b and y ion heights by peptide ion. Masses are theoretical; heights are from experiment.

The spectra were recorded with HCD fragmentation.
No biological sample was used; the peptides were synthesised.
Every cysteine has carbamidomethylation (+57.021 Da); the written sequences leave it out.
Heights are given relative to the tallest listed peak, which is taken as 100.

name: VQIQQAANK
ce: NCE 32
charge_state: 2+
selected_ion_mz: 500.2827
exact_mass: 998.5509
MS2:
#1 147.113 = 5 "y1"
#2 228.134 = 80 "b2"
#3 261.156 = 13 "y2"
#4 330.177 = 2 "y6^2+"
#5 332.193 = 12 "y3"
#6 341.218 = 6 "b3"
#7 386.719 = 2 "y7^2+"
#8 403.230 = 18 "y4"
#9 450.749 = 2 "y8^2+"
#10 531.289 = 20 "y5"
#11 597.336 = 1 "b5"
#12 659.347 = 32 "y6"
#13 772.431 = 100 "y7"
#14 900.490 = 7 "y8"

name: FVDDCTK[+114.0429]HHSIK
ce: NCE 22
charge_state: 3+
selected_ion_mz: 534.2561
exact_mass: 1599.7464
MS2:
#1 247.144 = 11 "b2"
#2 562.785 = 2 "y8^2+"
#3 620.299 = 5 "y9^2+"
#4 677.812 = 100 "y10^2+"
#5 727.346 = 18 "y11^2+"

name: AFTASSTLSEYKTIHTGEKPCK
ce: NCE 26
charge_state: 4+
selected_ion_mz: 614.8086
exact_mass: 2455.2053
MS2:
#1 147.113 = 5 "y1"
#2 219.113 = 21 "b2"
#3 307.143 = 5 "y2"
#4 320.160 = 7 "b3"
#5 404.196 = 3 "y3"
#6 410.205 = 3 "y7^2+"
#7 478.735 = 3 "y8^2+"
#8 487.922 = 3 "y12^3+"
#9 559.947 = 3 "y14^3+"
#10 580.293 = 2 "b16^3+"
#11 585.800 = 3 "y10^2+"
#12 597.642 = 9 "y15^3+"
#13 599.300 = 5 "b17^3+"
#14 631.324 = 5 "y16^3+"
#15 660.335 = 10 "y17^3+"
#16 661.334 = 3 "y5"
#17 666.309 = 5 "b7"
#18 685.013 = 3 "b19^3+"
#19 689.346 = 40 "y18^3+"
#20 713.025 = 34 "y19^3+"
#21 717.364 = 7 "b20^3+"
#22 718.355 = 2 "y6"
#23 731.380 = 3 "y12^2+"
#24 746.707 = 100 "y20^3+"
#25 795.730 = 3 "y21^3+"
#26 795.901 = 2 "y13^2+"
#27 839.417 = 17 "y14^2+"
#28 895.959 = 5 "y15^2+"
#29 946.483 = 5 "y16^2+"
#30 956.462 = 2 "y8"
#31 989.999 = 3 "y17^2+"
#32 1033.515 = 9 "y18^2+"

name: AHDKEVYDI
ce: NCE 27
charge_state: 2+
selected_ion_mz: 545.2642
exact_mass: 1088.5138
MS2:
#1 132.102 = 19 "y1"
#2 209.103 = 52 "b2"
#3 247.129 = 45 "y2"
#4 324.130 = 10 "b3"
#5 340.672 = 5 "b6^2+"
#6 410.192 = 8 "y3"
#7 422.203 = 18 "b7^2+"
#8 452.225 = 5 "b4"
#9 479.717 = 100 "b8^2+"
#10 509.746 = 36 "y8^2+"
#11 581.268 = 13 "b5"
#12 680.336 = 34 "b6"
#13 766.398 = 5 "y6"
#14 843.400 = 40 "b7"
#15 881.425 = 39 "y7"
#16 958.427 = 32 "b8"

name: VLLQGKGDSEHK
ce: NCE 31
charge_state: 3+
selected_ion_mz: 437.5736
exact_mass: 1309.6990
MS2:
#1 147.113 = 20 "y1"
#2 213.160 = 44 "b2"
#3 284.172 = 30 "y2"
#4 400.698 = 3 "y7^2+"
#5 413.214 = 1 "y3"
#6 429.209 = 17 "y8^2+"
#7 493.239 = 31 "y9^2+"
#8 500.246 = 20 "y4"
#9 549.781 = 100 "y10^2+"
#10 606.323 = 52 "y11^2+"
#11 615.273 = 4 "y5"
#12 672.295 = 42 "y6"
#13 800.390 = 10 "y7"
#14 857.411 = 82 "y8"
#15 985.470 = 6 "y9"

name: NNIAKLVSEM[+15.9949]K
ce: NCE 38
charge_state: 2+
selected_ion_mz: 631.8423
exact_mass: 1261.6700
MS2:
#1 147.113 = 11 "y1"
#2 229.093 = 100 "b2"
#3 294.148 = 20 "y2"
#4 342.177 = 34 "b3"
#5 413.214 = 8 "b4"
#6 423.191 = 3 "y3"
#7 425.739 = 2 "y7^2+"
#8 461.257 = 2 "y8^2+"
#9 510.223 = 21 "y4"
#10 517.799 = 2 "y9^2+"
#11 541.309 = 1 "b5"
#12 609.291 = 12 "y5"
#13 654.393 = 6 "b6"
#14 722.375 = 13 "y6"
#15 753.462 = 3 "b7"
#16 840.494 = 2 "b8"
#17 850.470 = 8 "y7"
#18 921.507 = 13 "y8"
#19 969.536 = 1 "b9"
#20 1034.591 = 3 "y9"

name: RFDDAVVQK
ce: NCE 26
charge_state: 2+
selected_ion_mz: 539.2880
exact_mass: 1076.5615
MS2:
#1 147.113 = 32 "y1"
#2 275.171 = 25 "y2"
#3 352.672 = 4 "b6^2+"
#4 374.240 = 18 "y3"
#5 402.206 = 9 "b7^2+"
#6 419.204 = 9 "b3"
#7 473.308 = 2 "y4"
#8 534.231 = 31 "b4"
#9 544.345 = 22 "y5"
#10 605.268 = 16 "b5"
#11 659.372 = 5 "y6"
#12 704.336 = 80 "b6"
#13 803.405 = 100 "b7"
#14 921.468 = 3 "y8"
#15 931.463 = 56 "b8"

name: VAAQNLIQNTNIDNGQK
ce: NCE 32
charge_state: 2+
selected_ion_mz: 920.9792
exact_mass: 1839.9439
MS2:
#1 147.113 = 15 "y1"
#2 171.113 = 40 "b2"
#3 242.150 = 19 "b3"
#4 275.171 = 6 "y2"
#5 332.193 = 28 "y3"
#6 370.208 = 14 "b4"
#7 446.236 = 66 "y4"
#8 484.251 = 17 "b5"
#9 561.263 = 100 "y5"
#10 597.336 = 35 "b6"
#11 674.347 = 21 "y6"
#12 710.420 = 12 "b7"
#13 788.390 = 27 "y7"
#14 889.437 = 37 "y8"
#15 1003.480 = 48 "y9"
#16 1131.539 = 65 "y10"
#17 1244.623 = 58 "y11"
#18 1357.707 = 16 "y12"
#19 1471.750 = 17 "y13"

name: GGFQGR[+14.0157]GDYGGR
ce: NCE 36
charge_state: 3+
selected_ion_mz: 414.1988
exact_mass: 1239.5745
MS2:
#1 115.050 = 12 "b2"
#2 175.119 = 19 "y1"
#3 232.140 = 5 "y2"
#4 262.119 = 5 "b3"
#5 289.162 = 19 "y3"
#6 390.177 = 1 "b4"
#7 397.699 = 3 "y7^2+"
#8 426.210 = 100 "y8^2+"
#9 452.225 = 73 "y4"
#10 490.239 = 97 "y9^2+"
#11 563.773 = 18 "y10^2+"
#12 567.252 = 8 "y5"
#13 592.284 = 2 "y11^2+"
#14 624.274 = 30 "y6"

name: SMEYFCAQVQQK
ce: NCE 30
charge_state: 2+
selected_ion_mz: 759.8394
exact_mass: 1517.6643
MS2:
#1 147.113 = 16 "y1"
#2 219.080 = 71 "b2"
#3 275.171 = 16 "y2"
#4 348.122 = 79 "b3"
#5 403.230 = 25 "y3"
#6 431.216 = 8 "y7^2+"
#7 502.298 = 35 "y4"
#8 504.750 = 7 "y8^2+"
#9 511.186 = 17 "b4"
#10 586.282 = 2 "y9^2+"
#11 630.357 = 26 "y5"
#12 658.254 = 2 "b5"
#13 701.394 = 51 "y6"
#14 861.425 = 100 "y7"
#15 1008.493 = 91 "y8"
#16 1116.449 = 2 "b9"
#17 1171.556 = 56 "y9"
#18 1300.599 = 26 "y10"

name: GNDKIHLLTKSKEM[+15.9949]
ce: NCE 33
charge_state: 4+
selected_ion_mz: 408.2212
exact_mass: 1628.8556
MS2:
#1 166.053 = 84 "y1"
#2 172.072 = 20 "b2"
#3 255.615 = 3 "y4^2+"
#4 287.099 = 4 "b3"
#5 295.096 = 21 "y2"
#6 319.663 = 12 "y5^2+"
#7 333.172 = 22 "b6^2+"
#8 368.202 = 12 "y9^3+"
#9 370.186 = 24 "y6^2+"
#10 374.221 = 2 "b10^3+"
#11 389.714 = 19 "b7^2+"
#12 405.897 = 6 "y10^3+"
#13 415.194 = 5 "b4"
#14 423.191 = 27 "y3"
#15 426.728 = 22 "y7^2+"
#16 445.930 = 2 "b12^3+"
#17 448.595 = 29 "y11^3+"
#18 483.270 = 22 "y8^2+"
#19 486.938 = 48 "y12^3+"
#20 488.944 = 2 "b13^3+"
#21 510.223 = 100 "y4"
#22 524.952 = 3 "y13^3+"
#23 528.278 = 15 "b5"
#24 551.800 = 50 "y9^2+"
#25 608.342 = 31 "y10^2+"
#26 638.318 = 28 "y5"
#27 665.337 = 19 "b6"
#28 672.389 = 9 "y11^2+"
#29 729.903 = 9 "y12^2+"
#30 739.365 = 39 "y6"
#31 778.421 = 5 "b7"
#32 852.450 = 18 "y7"
#33 965.534 = 9 "y8"
#34 1102.593 = 1 "y9"

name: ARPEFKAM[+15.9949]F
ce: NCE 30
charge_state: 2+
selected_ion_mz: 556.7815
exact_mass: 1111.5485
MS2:
#1 166.086 = 10 "y1"
#2 228.146 = 55 "b2"
#3 313.122 = 50 "y2"
#4 384.159 = 18 "y3"
#5 400.724 = 32 "b7^2+"
#6 443.212 = 22 "y7^2+"
#7 454.241 = 27 "b4"
#8 474.242 = 62 "b8^2+"
#9 512.254 = 10 "y4"
#10 601.309 = 38 "b5"
#11 659.322 = 8 "y5"
#12 729.404 = 100 "b6"
#13 800.441 = 55 "b7"
#14 885.417 = 38 "y7"